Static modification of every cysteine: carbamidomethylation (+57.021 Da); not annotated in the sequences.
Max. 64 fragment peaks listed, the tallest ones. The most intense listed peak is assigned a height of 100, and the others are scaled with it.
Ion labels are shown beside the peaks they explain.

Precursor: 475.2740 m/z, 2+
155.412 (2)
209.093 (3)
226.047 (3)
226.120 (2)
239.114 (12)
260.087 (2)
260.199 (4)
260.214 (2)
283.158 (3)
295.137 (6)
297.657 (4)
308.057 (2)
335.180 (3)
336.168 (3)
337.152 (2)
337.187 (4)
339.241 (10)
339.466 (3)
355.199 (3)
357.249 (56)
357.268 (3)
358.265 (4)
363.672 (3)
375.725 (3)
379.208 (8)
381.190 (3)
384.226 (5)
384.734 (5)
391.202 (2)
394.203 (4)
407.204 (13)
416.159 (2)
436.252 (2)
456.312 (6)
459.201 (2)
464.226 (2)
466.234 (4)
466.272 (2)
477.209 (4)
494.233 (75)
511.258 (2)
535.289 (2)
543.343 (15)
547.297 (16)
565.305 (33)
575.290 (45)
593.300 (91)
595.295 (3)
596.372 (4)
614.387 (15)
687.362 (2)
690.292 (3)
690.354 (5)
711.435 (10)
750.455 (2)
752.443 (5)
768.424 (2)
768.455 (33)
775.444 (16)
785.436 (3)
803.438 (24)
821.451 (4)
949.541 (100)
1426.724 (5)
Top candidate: no peptide assigned
Measured neutral mass: 948.533 Da

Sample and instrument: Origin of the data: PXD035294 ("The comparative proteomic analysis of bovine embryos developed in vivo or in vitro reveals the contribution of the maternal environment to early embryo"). Organism: Bos taurus. Conditions of this sample: material: pool of 4 embryos; time: 8-12 cell stage. Proteins were cut into peptides with trypsin. Note that the instrument was timsTOF.